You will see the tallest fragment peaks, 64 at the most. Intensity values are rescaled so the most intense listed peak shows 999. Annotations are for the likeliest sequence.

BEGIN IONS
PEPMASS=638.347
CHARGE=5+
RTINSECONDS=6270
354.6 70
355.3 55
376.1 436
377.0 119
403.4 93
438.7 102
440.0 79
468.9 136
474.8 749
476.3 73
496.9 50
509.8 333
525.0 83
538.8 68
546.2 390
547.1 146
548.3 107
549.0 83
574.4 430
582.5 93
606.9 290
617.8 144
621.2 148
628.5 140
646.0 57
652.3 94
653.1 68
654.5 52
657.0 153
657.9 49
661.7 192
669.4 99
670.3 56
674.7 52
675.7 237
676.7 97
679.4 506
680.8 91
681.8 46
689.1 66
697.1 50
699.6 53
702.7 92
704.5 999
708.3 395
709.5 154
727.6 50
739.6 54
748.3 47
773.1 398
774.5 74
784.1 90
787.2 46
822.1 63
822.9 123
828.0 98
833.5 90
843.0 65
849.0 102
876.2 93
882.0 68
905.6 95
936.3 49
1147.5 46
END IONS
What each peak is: 376.1: y1, 546.2: y3, 538.8: y8^2, 617.8: y10^2, 773.1: y14^2, 708.3: b6, 876.2: b8, 1147.5: b11, 574.4: b11^2, 377.0: y1 isotope, 547.1: y3 isotope
Candidate: [+229.1629]-APAPAAPAAAEPQAEAPAAAASSEQSVAVK[+229.1629]
Confidence in the match: 90%
Competing matches: n/a
Elemental formula: C133[13C]8H229N35[15N]2O46
Matched intensity: 27%
Backbone bonds with an ion: 8 of 29
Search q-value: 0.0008
Species: Mus musculus
Observed mass: 3186.699 Da
Order taken from the database: A1-A6, P7-A8, A9-E11, P12-A16, P17-A20, A21-S22, S23-V27, A28-V29

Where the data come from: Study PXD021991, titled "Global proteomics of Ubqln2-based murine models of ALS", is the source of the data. Species listed for the study: Homo sapiens and Mus musculus. The sample: material: hippocampus; tmt channels: Ubqln2 knockout and wild type littermates mixed; method: TMT10-plex SPS-MS3, Orbitrap Fusion; fraction: 10. Protein cleavage by trypsin. Fragmentation technique: CID. Low-resolution MS/MS; allow 0.5 m/z on fragment masses.